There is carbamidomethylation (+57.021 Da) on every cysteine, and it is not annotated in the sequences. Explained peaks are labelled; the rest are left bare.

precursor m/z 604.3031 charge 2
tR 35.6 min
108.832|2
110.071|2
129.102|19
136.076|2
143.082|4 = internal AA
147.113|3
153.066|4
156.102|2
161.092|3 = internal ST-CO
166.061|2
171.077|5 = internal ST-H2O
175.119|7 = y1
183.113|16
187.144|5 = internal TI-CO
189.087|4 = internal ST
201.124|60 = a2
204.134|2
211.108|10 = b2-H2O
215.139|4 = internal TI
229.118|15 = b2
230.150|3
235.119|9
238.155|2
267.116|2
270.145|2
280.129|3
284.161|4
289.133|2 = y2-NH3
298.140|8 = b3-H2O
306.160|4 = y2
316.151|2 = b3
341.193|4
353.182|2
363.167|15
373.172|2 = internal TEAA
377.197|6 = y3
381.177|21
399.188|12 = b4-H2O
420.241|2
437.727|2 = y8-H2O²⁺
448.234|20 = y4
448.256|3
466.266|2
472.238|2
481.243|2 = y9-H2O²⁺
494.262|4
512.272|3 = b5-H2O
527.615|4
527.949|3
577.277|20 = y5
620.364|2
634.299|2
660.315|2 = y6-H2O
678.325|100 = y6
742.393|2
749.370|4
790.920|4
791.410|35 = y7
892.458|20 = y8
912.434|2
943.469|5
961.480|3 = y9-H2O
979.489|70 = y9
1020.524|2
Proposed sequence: EVSTITEAAMR
Conf.: 99%
Other possibilities: none
Mods: none
Monoisotopic mass: 1206.5914 Da
Backbone bonds with an ion: 9 of 10
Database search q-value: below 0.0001
Source protein: Phosphoserine phosphatase (serB, A0AA86AJ95)
Position in protein: 30-40
Species: Sulfurospirillum multivorans
Neutral mass: 1206.592 Da
Residues whose order the peaks leave open: E1-V2

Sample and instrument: The study covers Sulfurospirillum multivorans and Sulfurospirillum cavolei NBRC 109482. Conditions of this sample: material: cells; extract: crude extract, short SDS gel cleanup. Proteolytic enzyme: trypsin. Acquisition: HCD on Orbitrap Fusion.